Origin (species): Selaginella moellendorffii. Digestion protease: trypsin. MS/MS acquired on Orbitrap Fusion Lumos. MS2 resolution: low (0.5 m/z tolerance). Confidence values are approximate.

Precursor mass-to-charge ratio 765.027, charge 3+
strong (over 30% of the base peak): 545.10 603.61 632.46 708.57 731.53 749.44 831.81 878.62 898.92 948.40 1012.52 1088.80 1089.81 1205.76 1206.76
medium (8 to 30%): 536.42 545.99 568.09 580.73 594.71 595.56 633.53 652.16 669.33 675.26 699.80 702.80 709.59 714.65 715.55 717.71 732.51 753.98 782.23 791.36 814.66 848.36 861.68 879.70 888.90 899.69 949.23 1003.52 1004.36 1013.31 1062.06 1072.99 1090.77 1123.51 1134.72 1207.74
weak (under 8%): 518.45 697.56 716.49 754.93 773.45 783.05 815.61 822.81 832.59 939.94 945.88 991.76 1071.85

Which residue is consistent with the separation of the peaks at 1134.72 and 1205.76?
The gap equals 71.04 and corresponds to alanine (A), which has a residue mass of 71.04.

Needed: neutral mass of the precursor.
Neutral mass = 3 × (m/z − 1.00728) = 2292.059 Da.

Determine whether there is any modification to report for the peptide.
No, nothing to report.

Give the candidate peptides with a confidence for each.
NSDVVHMTSYAPLFVNNNDR (confidence 99%)

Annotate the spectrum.
518.45 y4 | 545.10 y9++ | 568.09 b10++ | 580.73 y10++ | 603.61 b11++ | 632.46 y5 | 633.53 y5 iso1 | 652.16 b12++ | 708.57 b13++ | 731.53 y6 | 732.51 y6 iso1 | 782.23 b14++ | 822.81 b15-H2O++ | 831.81 b15++ | 878.62 y7 | 879.70 y7 iso1 | 888.90 b16++ | 939.94 y16++ | 945.88 b17++ | 991.76 y8 | 1088.80 y9 | 1134.72 b10 | 1205.76 b11 | 1206.76 b11 iso1

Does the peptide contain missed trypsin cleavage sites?
No.

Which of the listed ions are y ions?
y4, y5, y6, y7, y8, y9, y10 and y16.

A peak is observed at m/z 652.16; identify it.
The peak at m/z 652.16 is assigned to b12++, which represents the first 12 residues (NSDVVHMTSYAP), charge 2+.